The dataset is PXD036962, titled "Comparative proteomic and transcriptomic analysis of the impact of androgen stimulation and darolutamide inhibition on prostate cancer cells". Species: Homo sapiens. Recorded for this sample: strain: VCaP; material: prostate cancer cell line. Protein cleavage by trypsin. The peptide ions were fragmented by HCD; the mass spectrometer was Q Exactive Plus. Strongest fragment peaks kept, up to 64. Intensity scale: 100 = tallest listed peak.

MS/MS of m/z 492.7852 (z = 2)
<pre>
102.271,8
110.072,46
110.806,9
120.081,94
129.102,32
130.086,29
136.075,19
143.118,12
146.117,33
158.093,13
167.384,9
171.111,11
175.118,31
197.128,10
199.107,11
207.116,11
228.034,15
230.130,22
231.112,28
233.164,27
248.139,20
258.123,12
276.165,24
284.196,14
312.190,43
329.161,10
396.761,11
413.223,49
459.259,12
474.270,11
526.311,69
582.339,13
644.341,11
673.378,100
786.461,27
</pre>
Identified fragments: 175.118 (y1), 276.165 (y2), 413.223 (y3), 526.311 (y4), 673.378 (y5), 786.461 (y6), 199.107 (b2), 312.190 (b3), 459.259 (b4), 158.093 (y1-NH3), 171.111 (a2), 284.196 (a3), 110.072 (imm H), 120.081 (imm F)
Possible sequences:
1) (+27.99)-GLLFLHTR | 90%
Mods: formylation on the N-terminus
Chemical formula: C46H73N13O11
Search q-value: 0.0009
Taxon: Homo sapiens
Measured neutral mass: 983.556 Da
Residues the ladder does not order: G1-L2